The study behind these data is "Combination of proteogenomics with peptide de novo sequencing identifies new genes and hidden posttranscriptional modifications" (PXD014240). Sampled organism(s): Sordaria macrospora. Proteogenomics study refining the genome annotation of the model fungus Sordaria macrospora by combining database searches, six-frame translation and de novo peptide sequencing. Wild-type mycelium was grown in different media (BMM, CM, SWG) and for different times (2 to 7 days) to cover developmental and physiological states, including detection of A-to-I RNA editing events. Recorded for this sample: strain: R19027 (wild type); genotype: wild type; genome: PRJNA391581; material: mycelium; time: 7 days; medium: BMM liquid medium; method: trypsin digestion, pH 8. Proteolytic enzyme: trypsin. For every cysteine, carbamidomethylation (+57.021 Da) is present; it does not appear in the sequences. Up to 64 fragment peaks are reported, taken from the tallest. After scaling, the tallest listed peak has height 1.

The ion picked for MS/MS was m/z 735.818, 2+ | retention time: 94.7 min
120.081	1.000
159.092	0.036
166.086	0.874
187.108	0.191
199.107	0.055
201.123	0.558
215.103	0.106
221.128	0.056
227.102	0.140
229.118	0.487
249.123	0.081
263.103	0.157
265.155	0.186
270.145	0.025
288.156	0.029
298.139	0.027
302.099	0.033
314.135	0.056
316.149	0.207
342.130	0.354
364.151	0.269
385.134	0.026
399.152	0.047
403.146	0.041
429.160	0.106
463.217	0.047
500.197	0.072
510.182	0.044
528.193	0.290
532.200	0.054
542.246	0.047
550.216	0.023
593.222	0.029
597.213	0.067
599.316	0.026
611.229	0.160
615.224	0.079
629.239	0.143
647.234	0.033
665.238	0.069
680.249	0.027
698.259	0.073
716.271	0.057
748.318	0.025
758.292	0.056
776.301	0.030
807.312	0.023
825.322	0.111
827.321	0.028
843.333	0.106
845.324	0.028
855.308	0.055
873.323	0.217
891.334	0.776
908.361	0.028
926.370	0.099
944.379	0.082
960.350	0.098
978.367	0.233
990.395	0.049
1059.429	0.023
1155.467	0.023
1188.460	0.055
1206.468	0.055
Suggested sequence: DLSPEDGETFDVF
Confidence: 0.99
Could also be: none
Mods: none | Elemental formula: C65H91N13O26 | Calculated mass: 1469.6198 Da | Matched intensity: 70% | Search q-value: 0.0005 | Precursor neutral mass: 1469.621 Da | Residues the ladder does not order: D1-L2, P4-E5, D6-E8, F10-D11
Annotated peaks: 166.086 = y1, 265.155 = y2, 1155.467 = y10, 229.118 = b2, 316.149 = b3, 542.246 = b5, 843.333 = b8, 944.379 = b9, 1206.468 = b11, 298.139 = b3-H2O, 825.322 = b8-H2O, 926.370 = b9-H2O, 1188.460 = b11-H2O, 201.123 = a2, 288.156 = a3, 187.108 = int DV-CO, 199.107 = int PE-CO, 215.103 = int DV, 221.128 = int TF-CO, 227.102 = int PE, 249.123 = int TF, 263.103 = int FD, 302.099 = int EDG, 314.135 = int SPE, 342.130 = int PED, 364.151 = int TFD, 399.152 = int PEDG, 403.146 = int DGET, 429.160 = int SPED, 463.217 = int TFDV, 528.193 = int PEDGE, 629.239 = int PEDGET, 120.081 = imm. F